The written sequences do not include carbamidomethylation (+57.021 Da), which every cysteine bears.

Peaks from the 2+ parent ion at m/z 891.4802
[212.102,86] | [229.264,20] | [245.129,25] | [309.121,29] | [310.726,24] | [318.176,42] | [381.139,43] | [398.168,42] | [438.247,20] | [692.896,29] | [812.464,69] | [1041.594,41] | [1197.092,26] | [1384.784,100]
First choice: NPDAPFVTKPGNILNGK
Posterior probability: 0.90
Modified residues: none | Error: -0.7 ppm | Explained intensity: 85% | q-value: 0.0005 | Neutral mass: 1780.946 Da | Order taken from the database: N1-P2, D3-A4, P5-V7, T8-K9, P10-L14, N15-K17
Annotated peaks: 1384.784 -> y13+, 212.102 -> b2+, 812.464 -> y8+, 381.139 -> b4-NH3+, 398.168 -> b4+, 318.176 -> y3+, 1041.594 -> y10+, 309.121 -> b3-H2O+, 692.896 -> y13++, 245.129 -> internal-PF

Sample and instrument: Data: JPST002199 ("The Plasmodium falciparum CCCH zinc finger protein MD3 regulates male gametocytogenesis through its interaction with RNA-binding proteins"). Conditions of this sample: organism: Plasmodium falciparum. Proteins were cut into peptides with trypsin. Fragmented using HCD.